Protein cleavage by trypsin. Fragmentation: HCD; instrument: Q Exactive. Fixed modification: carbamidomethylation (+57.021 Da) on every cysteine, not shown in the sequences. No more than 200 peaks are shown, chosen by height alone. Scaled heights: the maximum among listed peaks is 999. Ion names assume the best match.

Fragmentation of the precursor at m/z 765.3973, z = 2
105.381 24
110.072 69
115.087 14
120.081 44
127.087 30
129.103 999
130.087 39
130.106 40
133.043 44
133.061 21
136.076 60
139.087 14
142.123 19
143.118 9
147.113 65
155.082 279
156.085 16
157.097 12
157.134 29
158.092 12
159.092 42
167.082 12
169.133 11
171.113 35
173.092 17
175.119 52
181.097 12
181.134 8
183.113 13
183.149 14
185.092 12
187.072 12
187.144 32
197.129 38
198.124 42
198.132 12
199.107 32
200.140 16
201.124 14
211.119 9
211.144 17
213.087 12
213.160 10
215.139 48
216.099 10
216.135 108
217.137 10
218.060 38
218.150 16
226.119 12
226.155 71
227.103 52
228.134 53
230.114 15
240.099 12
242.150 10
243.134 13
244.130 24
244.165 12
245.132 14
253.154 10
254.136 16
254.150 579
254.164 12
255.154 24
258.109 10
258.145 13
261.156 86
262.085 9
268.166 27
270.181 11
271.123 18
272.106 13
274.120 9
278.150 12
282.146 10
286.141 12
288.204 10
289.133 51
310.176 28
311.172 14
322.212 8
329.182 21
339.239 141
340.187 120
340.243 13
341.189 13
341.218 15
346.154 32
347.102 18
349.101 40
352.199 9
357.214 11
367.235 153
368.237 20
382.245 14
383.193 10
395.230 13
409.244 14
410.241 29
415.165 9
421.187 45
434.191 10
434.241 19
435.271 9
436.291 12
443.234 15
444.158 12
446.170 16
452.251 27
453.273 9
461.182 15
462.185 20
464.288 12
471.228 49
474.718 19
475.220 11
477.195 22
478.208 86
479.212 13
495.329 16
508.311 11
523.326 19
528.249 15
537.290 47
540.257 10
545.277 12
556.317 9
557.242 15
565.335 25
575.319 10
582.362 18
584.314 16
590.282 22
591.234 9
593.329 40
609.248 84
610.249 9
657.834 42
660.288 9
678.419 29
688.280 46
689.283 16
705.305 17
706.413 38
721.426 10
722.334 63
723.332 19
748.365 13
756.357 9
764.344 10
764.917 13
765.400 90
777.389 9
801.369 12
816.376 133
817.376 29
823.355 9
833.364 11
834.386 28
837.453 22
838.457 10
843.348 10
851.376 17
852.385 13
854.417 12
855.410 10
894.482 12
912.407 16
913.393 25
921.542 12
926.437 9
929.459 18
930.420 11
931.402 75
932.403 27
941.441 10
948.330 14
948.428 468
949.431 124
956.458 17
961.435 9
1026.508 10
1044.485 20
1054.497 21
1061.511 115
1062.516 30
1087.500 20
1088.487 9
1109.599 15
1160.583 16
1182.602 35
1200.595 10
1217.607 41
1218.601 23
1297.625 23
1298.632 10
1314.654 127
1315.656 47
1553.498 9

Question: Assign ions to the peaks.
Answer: 133.04 is C(cam) immonium; 133.06 is y1; 198.12 is b2-H2O; 199.11 is b2-NH3; 216.14 is b2; 217.14 is b2 iso1; 244.13 is y2-NH3; 254.15 is int. PGV; 255.15 is int. PGV iso1; 261.16 is y2; 270.18 is int. GVL; 340.19 is int. LPE; 341.19 is int. LPE iso1; 346.15 is int. GCK; 349.10 is int. MGC; 352.20 is b4-H2O; 367.24 is int. PGVL; 368.24 is int. PGVL iso1; 382.25 is int. KPGV; 421.19 is y3; 452.25 is b5-NH3; 453.27 is int. LPEL; 461.18 is y4-NH3; 462.19 is int. LMGC; 464.29 is int. PGVLP; 471.23 is int. PELM; 474.72 is y8^2; 475.22 is y8^2 iso1; 477.20 is int. MGCK; 478.21 is y4; 479.21 is y4 iso1; 528.25 is int. PELMG; 565.34 is b6-NH3; 582.36 is b6; 593.33 is int. PGVLPE; 609.25 is y5; 610.25 is y5 iso1; 657.83 is y12^2; 688.28 is int. PELMGC; 689.28 is int. PELMGC iso1; 705.31 is y6-NH3; 722.33 is y6; 723.33 is y6 iso1; 765.40 is parent^2; 833.36 is y7-H2O; 851.38 is y7; 852.39 is y7 iso1; 921.54 is b9; 930.42 is y8-H2O; 931.40 is y8-NH3; 932.40 is y8-NH3 iso1; 948.43 is y8; 949.43 is y8 iso1; 1044.49 is y9-NH3; 1061.51 is y9; 1062.52 is y9 iso1; 1109.60 is b11; 1160.58 is y10; 1217.61 is y11; 1218.60 is y11 iso1; 1297.63 is y12-NH3; 1298.63 is y12-NH3 iso1; 1314.65 is y12; 1315.66 is y12 iso1

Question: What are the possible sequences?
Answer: SKPGVLPELMGCKN
How sure: almost certain, 98%
Close rivals: none found

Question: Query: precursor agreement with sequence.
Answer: Using the theoretical m/z of 765.3944, one obtains an error of +3.8 ppm.